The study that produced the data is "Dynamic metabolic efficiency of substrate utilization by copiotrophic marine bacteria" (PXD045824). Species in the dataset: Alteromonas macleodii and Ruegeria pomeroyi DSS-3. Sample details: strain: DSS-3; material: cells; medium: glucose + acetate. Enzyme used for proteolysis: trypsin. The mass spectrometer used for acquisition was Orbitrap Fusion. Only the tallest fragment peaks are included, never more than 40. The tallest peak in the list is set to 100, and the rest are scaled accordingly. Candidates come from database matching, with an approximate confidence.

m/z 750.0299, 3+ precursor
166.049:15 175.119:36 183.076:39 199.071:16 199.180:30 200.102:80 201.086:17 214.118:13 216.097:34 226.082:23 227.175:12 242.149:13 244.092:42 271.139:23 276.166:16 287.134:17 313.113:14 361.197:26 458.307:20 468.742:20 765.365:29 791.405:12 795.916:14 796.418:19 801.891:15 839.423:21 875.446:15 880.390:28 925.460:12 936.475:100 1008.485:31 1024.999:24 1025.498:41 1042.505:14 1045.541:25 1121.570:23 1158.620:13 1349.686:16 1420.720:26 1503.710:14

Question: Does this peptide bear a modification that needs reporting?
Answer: No modifications to list.

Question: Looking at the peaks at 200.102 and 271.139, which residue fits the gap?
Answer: gap=71.037; residue=alanine (A); residue mass=71.037

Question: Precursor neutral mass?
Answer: In daltons, 2247.068, from (m/z − 1.00728) × 3.

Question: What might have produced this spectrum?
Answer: AQAEEEGIADILKDAGFEWR
Confidence in the match: 90%
Also possible: none found

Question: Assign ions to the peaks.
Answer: 175.119 y1 | 183.076 b2-NH3 | 200.102 b2 | 242.149 int. GIA | 244.092 int. DAG | 271.139 b3 | 361.197 y2 | 765.365 y6 | 795.916 y14++ | 796.418 y14++ M+1 | 880.390 y7 | 1008.485 y8 | 1024.999 y18++ | 1025.498 y18++ M+1 | 1121.570 y9 | 1349.686 y11 | 1420.720 y12

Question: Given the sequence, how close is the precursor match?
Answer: Calculated m/z: 750.0342; error: -5.7 ppm.

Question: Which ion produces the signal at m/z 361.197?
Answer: Peak m/z 361.197 -> y2: the last 2 residues (WR), charge 1+.